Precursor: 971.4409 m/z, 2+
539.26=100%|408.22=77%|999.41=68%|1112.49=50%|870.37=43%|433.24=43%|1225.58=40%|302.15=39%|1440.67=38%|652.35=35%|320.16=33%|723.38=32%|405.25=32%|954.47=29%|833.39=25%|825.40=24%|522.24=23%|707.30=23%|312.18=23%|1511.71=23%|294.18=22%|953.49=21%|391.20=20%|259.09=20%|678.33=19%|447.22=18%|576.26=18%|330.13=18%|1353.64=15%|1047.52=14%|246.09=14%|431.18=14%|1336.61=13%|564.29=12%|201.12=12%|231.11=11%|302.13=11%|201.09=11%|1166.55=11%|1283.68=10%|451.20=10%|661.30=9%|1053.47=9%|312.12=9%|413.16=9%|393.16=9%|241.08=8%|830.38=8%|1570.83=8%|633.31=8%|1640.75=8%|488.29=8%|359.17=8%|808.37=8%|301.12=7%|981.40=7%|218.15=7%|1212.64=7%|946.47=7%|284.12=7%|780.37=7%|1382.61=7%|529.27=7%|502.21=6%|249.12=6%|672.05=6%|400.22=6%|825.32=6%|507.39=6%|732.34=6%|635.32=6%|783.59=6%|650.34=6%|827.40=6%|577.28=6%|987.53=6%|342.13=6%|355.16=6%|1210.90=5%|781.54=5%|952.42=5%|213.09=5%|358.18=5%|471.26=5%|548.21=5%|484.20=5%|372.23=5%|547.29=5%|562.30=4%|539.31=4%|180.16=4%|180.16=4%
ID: TAEEASQLIEYMENDAK
Match confidence: 99%
PTMs: none; Theoretical neutral mass: 1940.8673 Da; Precursor error: -0.0 ppm; Bonds covered: 12 of 16; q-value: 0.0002
Fragment assignments:
- 218.15: y2
- 447.22: y4
- 576.26: y5
- 707.30: y6
- 870.37: y7
- 999.41: y8
- 1112.49: y9
- 1225.58: y10
- 1353.64: y11
- 1440.67: y12
- 1511.71: y13
- 1640.75: y14
- 302.13: b3
- 431.18: b4
- 502.21: b5
- 830.38: b8
- 201.12: y2-17
- 981.40: y8-18
- 1336.61: y11-17
- 284.12: b3-18
- 413.16: b4-18
- 484.20: b5-18
- 301.12: internal NDA
- 312.12: internal AEE-18
- 330.13: internal AEE
- 400.22: internal ASQL

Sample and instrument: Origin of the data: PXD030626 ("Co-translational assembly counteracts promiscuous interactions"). The sample comes from Saccharomyces cerevisiae. Experimental condition: material: affinity pull-down eluate. Cleaved with trypsin. MS/MS acquired on Orbitrap Fusion Lumos. Charge deconvolution was applied to those fragments whose charge was readable.